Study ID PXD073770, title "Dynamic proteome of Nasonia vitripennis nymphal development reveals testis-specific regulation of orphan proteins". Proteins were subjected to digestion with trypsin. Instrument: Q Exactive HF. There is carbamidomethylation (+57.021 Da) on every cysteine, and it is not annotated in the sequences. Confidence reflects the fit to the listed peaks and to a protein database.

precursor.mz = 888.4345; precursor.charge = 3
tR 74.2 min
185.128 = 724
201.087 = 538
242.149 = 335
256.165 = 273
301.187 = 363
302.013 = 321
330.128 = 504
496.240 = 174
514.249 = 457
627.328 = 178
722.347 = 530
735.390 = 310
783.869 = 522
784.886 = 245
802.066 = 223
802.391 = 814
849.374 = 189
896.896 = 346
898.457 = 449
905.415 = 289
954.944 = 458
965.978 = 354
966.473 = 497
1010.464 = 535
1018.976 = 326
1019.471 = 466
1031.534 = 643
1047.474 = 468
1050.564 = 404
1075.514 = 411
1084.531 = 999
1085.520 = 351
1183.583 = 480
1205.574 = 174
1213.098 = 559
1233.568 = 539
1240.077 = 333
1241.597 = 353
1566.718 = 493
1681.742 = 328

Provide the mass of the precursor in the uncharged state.
2662.282 Da, calculated as (m/z − 1.00728) × 3.

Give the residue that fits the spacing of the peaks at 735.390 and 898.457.
The difference is 163.067, which corresponds to tyrosine (Y), residue mass 163.063.

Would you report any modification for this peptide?
No, none to report.

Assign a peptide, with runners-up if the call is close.
ALAEEIQVQDGPNDVGEYFMRPGK, very high

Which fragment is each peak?
y3 (301.19); y6 (735.39); y7 (898.46); y9 (1084.53); y10 (1183.58); y14 (1566.72); y14++ (783.87); y15 (1681.74); y16++ (905.42); y17++ (954.94); y18++ (1018.98); y19++ (1075.51); y22++ (1240.08); b2 (185.13); b3 (256.17); b5 (514.25); b6 (627.33); y8-NH3 (1010.46); y16-NH3++ (896.90); b5-H2O (496.24); internal-AE (201.09); internal-IQ (242.15); internal-AEE (330.13); y18++ M+1 (1019.47)

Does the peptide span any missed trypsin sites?
No site was missed.